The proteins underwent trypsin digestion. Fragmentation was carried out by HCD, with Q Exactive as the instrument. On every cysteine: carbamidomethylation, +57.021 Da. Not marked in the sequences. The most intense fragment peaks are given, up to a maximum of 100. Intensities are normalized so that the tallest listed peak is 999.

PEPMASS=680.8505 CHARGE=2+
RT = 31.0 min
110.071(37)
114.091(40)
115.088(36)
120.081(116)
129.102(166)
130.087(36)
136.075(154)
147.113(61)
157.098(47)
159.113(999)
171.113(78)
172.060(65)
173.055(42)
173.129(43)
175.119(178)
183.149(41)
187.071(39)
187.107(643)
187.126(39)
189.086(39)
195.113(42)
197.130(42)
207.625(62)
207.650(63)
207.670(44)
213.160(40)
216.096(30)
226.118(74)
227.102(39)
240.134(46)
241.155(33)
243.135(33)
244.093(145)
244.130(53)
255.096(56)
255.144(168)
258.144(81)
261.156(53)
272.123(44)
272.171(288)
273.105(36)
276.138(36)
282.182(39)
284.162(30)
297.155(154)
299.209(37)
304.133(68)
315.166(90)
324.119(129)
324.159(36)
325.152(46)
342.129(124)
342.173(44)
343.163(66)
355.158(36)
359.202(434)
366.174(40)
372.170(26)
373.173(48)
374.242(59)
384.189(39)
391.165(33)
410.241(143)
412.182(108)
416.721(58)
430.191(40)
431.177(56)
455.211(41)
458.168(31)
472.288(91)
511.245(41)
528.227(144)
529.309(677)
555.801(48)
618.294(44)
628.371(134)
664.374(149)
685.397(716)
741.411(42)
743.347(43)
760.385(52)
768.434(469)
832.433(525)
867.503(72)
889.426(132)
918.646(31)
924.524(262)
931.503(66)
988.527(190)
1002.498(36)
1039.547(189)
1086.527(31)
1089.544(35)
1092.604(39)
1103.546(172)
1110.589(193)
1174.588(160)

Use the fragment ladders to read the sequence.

Precursor (2+) at m/z 680.8505: neutral mass 1359.686 Da.

We read the y series from the C-terminus, starting from water plus a proton (19.018):
y1 175.119: +156.101 = R
y2 272.171: +97.052 = P
y3 359.202: +87.031 = S
y4 472.288: +113.086 = L/I
y5 529.309: +57.021 = G
y6 628.371: +99.062 = V
y7 685.397: +57.026 = G
y8 832.433: +147.036 = M(+15.99)
y9 931.503: +99.070 = V
y10 988.527: +57.024 = G
y11 1103.546: +115.019 = D
y12 1174.588: +71.042 = A
Delta mass, final y ion to intact peptide (MH+): 186.11 = a gap consistent with S + V

b ions: N-terminus first, starting mass one proton (1.007):
b2 187.107: +186.100 = a gap consistent with S + V
b3 258.144: +71.037 = A
b4 373.173: +115.029 = D
b5 430.191: +57.018 = G
b(n) 1002.498: +572.307 = a gap (residues unknown)
MH+ minus water minus the last b ion: 340.19 = a gap (residues unknown)

Together the steps give [186.100 Da]ADGVM[Oxidation]GVGLSPR, with each open stretch written as its mass. Any L could be I.

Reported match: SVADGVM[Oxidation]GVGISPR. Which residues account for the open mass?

SV weighs 186.100, for the gap of 186.100.
Its calculated mass is 1359.682 Da, and the precursor gives 1359.686.

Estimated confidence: 0.99
Peak assignments: 175.12 (y1), 272.17 (y2), 359.20 (y3), 472.29 (y4), 529.31 (y5), 628.37 (y6), 685.40 (y7), 832.43 (y8), 416.72 (y8++), 931.50 (y9), 988.53 (y10), 1103.55 (y11), 1174.59 (y12), 187.11 (b2), 258.14 (b3), 373.17 (b4), 430.19 (b5), 1002.50 (b11), 255.14 (y2-NH3), 342.17 (y3-NH3), 768.43 (y8-CH4SO), 867.50 (y9-CH4SO), 924.52 (y10-CH4SO), 1039.55 (y11-CH4SO), 1086.53 (y11-NH3), 1110.59 (y12-CH4SO), 240.13 (b3-H2O), 355.16 (b4-H2O), 412.18 (b5-H2O), 511.25 (b6-H2O), 159.11 (a2), 129.10 (int GV-CO), 157.10 (int GV), 171.11 (int VA), 173.06 (int DG), 187.07 (int AD), 244.09 (int ADG), 272.12 (int DGV), 304.13 (int GVM[Oxidation]), 343.16 (int VADG)